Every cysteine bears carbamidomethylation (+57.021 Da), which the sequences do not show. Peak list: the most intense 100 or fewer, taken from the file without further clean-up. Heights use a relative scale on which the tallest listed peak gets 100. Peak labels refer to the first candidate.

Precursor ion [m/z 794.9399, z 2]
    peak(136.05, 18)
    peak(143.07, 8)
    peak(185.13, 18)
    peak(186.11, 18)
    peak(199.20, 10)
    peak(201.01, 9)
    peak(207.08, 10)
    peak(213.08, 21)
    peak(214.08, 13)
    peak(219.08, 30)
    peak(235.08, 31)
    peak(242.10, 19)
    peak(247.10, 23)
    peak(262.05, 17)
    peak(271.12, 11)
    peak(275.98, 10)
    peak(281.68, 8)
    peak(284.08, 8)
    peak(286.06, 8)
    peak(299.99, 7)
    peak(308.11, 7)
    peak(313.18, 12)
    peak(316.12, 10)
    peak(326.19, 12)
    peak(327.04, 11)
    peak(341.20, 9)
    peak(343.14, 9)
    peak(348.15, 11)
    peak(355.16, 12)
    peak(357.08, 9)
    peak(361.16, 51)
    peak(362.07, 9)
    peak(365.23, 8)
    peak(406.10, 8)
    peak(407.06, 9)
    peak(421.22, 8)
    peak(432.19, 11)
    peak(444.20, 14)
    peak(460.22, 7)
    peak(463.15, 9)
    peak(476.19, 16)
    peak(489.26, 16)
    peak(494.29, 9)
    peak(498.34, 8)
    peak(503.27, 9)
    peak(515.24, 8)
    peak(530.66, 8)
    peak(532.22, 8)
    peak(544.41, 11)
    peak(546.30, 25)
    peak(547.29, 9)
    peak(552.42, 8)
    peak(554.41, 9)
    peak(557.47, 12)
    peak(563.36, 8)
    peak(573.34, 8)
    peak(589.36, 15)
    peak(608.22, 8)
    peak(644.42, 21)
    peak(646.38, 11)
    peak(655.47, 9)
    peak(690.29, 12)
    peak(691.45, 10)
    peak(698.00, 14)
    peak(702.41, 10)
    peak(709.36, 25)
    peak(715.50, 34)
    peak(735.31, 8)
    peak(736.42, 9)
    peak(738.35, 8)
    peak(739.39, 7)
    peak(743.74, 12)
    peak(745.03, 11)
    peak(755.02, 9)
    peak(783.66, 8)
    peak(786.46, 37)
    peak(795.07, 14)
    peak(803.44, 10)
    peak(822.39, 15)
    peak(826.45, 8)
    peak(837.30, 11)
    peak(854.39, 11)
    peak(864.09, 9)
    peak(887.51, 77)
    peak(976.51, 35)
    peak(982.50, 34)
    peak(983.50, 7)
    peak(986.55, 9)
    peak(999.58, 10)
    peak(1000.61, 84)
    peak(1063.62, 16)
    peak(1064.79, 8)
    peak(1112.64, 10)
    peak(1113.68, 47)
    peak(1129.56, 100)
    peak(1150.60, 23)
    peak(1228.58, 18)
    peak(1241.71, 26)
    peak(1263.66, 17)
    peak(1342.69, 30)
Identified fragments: 185.13 -> y1 +R[Label:13C(6)15N(4)], 444.20 -> y3 +VC, 644.42 -> y5 +SL, 715.50 -> y6 +A, 786.46 -> y7 +A, 887.51 -> y8 +T, 1000.61 -> y9 +I, 1113.68 -> y10 +L, 1241.71 -> y11 +Q, 235.08 -> b2 +YA, 348.15 -> b3 +I, 476.19 -> b4 +Q, 589.36 -> b5 +L, 702.41 -> b6 +I, 803.44 -> b7 +T, 207.08 -> a2, 557.47 -> y4 or y10^2
Best hit: YAIQLITAASLVCR[Label:13C(6)15N(4)] [0.99]
PTMs: a heavy SILAC label on R14
Molecular formula: C64[13C]6H119N15[15N]4O20S
Error: -1.9 ppm
Bonds covered: 10 of 13
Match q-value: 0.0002
Source protein: RuvB-like 2 (RUVBL2, Q9Y230)
Location: 401-414
Taxon: Homo sapiens

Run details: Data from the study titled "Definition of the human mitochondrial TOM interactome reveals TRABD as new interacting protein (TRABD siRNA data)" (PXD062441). Organism of origin: Homo sapiens. Recorded for this sample: strain: HEK293 Flp-In T-REx; material: whole cell lysate; medium: SILAC DMEM high glucose with 10% dialyzed FBS; time: 72 h after siRNA transfection; silac mix: TRABD siRNA versus non-targeting siRNA. Enzymatic digestion was performed using trypsin. The peptide ions were fragmented by HCD; the mass spectrometer was Orbitrap Ascend. Fragment tolerance: 0.5 m/z.